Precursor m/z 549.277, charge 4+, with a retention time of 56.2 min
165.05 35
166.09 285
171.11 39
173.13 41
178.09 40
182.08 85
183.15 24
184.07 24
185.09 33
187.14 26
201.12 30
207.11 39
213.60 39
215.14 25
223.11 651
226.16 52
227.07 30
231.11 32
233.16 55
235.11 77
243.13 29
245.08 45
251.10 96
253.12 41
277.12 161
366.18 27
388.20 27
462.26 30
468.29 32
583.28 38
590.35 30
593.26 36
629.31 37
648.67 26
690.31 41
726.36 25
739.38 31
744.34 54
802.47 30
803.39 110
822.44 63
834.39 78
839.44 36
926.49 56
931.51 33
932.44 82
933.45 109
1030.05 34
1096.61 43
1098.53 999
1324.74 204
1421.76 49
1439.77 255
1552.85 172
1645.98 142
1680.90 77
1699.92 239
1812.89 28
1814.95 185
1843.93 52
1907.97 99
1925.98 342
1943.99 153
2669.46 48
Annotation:
| m/z | ion |
|---|---|
| 462.26 | y4 |
| 590.35 | y5 +K |
| 822.44 | y7 +TM |
| 1324.74 | y11 |
| 1439.77 | y12 +D |
| 1552.85 | y13 +L |
| 1699.92 | y14 +F |
| 1814.95 | y15 +D |
| 1943.99 | y16 +E |
| 648.67 | y16^3 |
| 251.10 | b2 +SY |
| 201.12 | y2-18 |
| 1421.76 | y12-18 |
| 1925.98 | y16-18 |
| 223.11 | a2 |
| 227.07 | internal ED-18 |
| 245.08 | internal ED |
Peptide: SYEDFLDARFKTMKKDSL
Estimated confidence: confident, 99%
Competing matches: nothing close
Mods: none; Monoisotopic mass: 2193.0776 Da; Matched intensity: 42%; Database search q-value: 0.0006; Organism: Homo sapiens; Measured neutral mass: 2193.079 Da
Likely also present: YAKDDPLEF (2+), giving y1 166.09, b2 235.11, b5 593.26, b6 690.31, b7 803.39, b8 932.44

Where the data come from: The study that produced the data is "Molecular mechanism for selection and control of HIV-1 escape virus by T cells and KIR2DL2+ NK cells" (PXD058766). The study's record names Homo sapiens and Human immunodeficiency virus 1. The sample: strain: CD4.221-C*12:02; material: B lymphoblastoid cells; treatment: HIV-1 NL4-3 PolV472A infection; genotype: virus Pol V472A mutant; time: 3 days post infection; extract: HLA class I peptides (W6/32 immunoprecipitation); fraction: even fraction pool. Prep note: protease digestion skipped. Instrument of acquisition: Q Exactive HF.